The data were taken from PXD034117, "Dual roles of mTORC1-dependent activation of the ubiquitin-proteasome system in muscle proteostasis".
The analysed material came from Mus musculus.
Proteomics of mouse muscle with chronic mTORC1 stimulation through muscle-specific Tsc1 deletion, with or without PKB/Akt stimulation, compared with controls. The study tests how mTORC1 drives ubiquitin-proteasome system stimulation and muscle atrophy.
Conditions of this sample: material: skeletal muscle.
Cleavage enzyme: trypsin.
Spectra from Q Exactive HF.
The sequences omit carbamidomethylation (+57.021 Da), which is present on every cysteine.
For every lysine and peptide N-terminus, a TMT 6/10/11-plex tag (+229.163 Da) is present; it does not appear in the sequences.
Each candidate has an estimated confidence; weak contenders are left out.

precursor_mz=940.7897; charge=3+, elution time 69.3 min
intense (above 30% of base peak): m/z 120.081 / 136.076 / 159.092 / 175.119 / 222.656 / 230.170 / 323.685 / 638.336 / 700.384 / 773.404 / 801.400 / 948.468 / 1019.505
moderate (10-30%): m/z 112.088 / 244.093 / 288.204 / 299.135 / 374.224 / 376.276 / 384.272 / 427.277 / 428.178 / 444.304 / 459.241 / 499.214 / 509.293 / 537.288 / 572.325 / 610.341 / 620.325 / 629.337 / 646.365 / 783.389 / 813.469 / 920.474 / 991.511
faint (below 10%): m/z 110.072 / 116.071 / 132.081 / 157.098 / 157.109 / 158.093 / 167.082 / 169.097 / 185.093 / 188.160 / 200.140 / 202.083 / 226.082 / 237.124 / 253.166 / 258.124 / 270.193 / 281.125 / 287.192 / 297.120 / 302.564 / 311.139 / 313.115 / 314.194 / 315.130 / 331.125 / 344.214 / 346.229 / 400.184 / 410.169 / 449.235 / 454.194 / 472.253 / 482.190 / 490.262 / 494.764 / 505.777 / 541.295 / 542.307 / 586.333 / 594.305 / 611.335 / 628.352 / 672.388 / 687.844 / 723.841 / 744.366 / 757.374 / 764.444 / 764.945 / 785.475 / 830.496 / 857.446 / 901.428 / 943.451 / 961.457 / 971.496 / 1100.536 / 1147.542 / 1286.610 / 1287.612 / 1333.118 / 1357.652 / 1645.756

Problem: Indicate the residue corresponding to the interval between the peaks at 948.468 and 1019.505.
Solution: For a gap of 71.037, the match is alanine (A), with residue mass 71.037.

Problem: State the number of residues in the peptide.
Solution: Peptide length = 22 residues.

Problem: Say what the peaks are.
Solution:
y1+ +R 175.119
y3+ +IR 444.304
y3++ 222.656
y5+ +SD 646.365
y5++ 323.685
y8++ +NLD 494.764
y11++ +AWE 687.844
y15++ 901.428
b1+ +G 287.192
b2+ +S 374.224
b3+ +Y 537.288
b4+ +T 638.336
b5+ +Y 801.400
b6+ +F 948.468
b7+ +A 1019.505
y1-H2O+ 157.109
y1-NH3+ 158.093
y2-NH3+ 314.194
y3-NH3+ 427.277
y4-NH3+ 542.307
y5-H2O+ 628.352
y5-NH3+ 629.337
y6-NH3+ 744.366
y7-NH3+ 857.446
y8-NH3+ 971.496
y9-NH3+ 1100.536
y10-NH3+ 1286.610
y11-NH3+ 1357.652
b4-H2O+ 620.325
b5-H2O+ 783.389
a2+ 346.229
a3+ 509.293
a4+ 610.341
a5+ 773.404
a6+ 920.474
a7+ 991.511
int PS-CO 157.098
int PS-H2O 167.082
int AP 169.097
int PS 185.093
int SN 202.083
int NE-H2O 226.082
int NE 244.093
int AW 258.124
int IR 270.193
int PSN-H2O 281.125
int NEA-H2O 297.120
int PSN 299.135
int YF 311.139
int SNE-H2O 313.115
int NEA 315.130
int SNE 331.125
int PSNE 428.178
int SDIR 472.253
int PSNEA 499.214
imm(R-NH3) 112.088
imm(F) 120.081
imm(Y) 136.076
imm(W) 159.092
intact tag 230.170
y10-NH3+ 13C 1287.612

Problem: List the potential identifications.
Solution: GSYTYFAPSNEAWENLDSDIRR (prob. 99%)

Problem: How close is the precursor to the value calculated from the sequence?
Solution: The theoretical value, m/z 940.7857, yields a relative error of +4.2 ppm.

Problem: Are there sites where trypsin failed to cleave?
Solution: The chain stayed uncut after R21, which makes 1.

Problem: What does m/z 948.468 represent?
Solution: m/z 948.468, ion b6+, the first 6 residues (GSYTYF), charge 1+.